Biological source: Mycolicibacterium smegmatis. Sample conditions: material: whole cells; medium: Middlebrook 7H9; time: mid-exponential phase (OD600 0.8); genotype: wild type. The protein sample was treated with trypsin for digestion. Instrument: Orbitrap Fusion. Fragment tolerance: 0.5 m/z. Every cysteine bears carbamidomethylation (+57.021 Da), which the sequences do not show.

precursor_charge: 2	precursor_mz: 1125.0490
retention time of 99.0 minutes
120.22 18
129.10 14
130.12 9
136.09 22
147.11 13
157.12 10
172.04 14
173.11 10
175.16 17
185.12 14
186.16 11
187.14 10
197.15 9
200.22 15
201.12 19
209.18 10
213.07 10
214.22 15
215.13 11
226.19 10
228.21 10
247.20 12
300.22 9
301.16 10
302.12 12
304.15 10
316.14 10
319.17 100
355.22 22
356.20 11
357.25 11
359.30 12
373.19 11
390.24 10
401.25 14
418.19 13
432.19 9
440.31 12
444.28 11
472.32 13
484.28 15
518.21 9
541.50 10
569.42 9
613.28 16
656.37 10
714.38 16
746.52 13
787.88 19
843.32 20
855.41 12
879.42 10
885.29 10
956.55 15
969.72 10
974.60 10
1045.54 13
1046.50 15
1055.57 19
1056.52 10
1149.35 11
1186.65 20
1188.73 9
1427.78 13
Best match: NGFVFGEAGALMVIETEEHAK
Chance of being right: 99%
Not ruled out: none
Modified residues: none
Molecular formula: C100H153N25O32S
Monoisotopic mass: 2248.0834 Da
Bonds covered: 14 of 20
From protein: 3-oxoacyl-[acyl-carrier-protein] synthase 2 (MSMEG_4328, A0R0B5)
Protein positions: 235-255
Species: Mycolicibacterium smegmatis
Fragment matches: 147.11 (y1), 355.22 (y3), 484.28 (y4), 613.28 (y5), 714.38 (y6), 843.32 (y7), 956.55 (y8), 1055.57 (y9), 1186.65 (y10), 1427.78 (y13), 172.04 (b2), 319.17 (b3), 418.19 (b4), 879.42 (b9), 129.10 (y1-18), 200.22 (y2-18), 201.12 (y2-17), 301.16 (b3-18), 302.12 (b3-17), 401.25 (b4-17), 1045.54 (b11-18), 1046.50 (b11-17), 390.24 (a4), 120.22 (Imm-F), 1056.52 (y9 M+1)